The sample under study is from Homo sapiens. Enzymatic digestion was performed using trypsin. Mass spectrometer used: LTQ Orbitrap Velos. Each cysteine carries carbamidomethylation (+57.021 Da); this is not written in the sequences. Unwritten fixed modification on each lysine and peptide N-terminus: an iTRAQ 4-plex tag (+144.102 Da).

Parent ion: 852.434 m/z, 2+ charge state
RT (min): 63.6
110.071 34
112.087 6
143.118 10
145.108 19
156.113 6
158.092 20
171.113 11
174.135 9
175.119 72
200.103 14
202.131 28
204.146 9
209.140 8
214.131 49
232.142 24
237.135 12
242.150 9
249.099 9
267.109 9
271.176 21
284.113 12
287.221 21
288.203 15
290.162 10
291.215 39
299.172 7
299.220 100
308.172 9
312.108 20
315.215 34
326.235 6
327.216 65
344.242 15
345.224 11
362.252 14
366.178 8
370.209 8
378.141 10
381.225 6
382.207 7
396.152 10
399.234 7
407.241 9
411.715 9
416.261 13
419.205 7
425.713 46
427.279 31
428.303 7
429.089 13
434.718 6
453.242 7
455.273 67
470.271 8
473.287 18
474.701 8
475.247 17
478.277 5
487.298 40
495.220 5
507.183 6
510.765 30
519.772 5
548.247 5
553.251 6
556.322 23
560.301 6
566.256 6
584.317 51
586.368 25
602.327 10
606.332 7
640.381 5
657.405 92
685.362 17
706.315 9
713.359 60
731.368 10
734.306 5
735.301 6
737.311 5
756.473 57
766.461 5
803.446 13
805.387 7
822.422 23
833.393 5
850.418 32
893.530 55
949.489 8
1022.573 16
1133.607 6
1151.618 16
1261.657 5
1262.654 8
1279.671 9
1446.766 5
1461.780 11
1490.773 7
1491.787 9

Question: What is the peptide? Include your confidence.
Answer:
1) S[Phospho]LQEEHVAVAQLR [99%]

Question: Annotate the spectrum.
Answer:
ion	m/z
H immonium	110.071
R-NH3 immonium	112.087
VA-CO internal	143.118
intact tag	145.108
y1-NH3	158.092
VA internal	171.113
y1	175.119
AQ internal	200.103
HV-CO internal	209.140
HV internal	237.135
LQ internal	242.150
EH-H2O internal	249.099
EH internal	267.109
y2-NH3	271.176
a1	284.113
y2	288.203
VAQ internal	299.172
HVA internal	308.172
b1	312.108
b2-H3PO4	327.216
EHV internal	366.178
AVAQ internal	370.209
EEH-H2O internal	378.141
EEH internal	396.152
y3-NH3	399.234
HVAV internal	407.241
y3	416.261
b6-H3PO4^2	425.713
b3-H3PO4	455.273
y4-NH3	470.271
b6^2	474.701
b7-H3PO4^2	475.247
y4	487.298
EEHV internal	495.220
b8-H3PO4^2	510.765
b3	553.251
b9-H3PO4^2	560.301
b4-H3PO4	584.317
y5	586.368
y6-NH3	640.381
y6	657.405
b5-H3PO4	713.359
y7	756.473
p-H3PO4^2	803.446
b6-H3PO4	850.418
y8	893.530
b7-H3PO4	949.489
y9	1022.573
y10-H2O	1133.607
y10	1151.618
y11-H2O	1261.657
y11-NH3	1262.654
y11	1279.671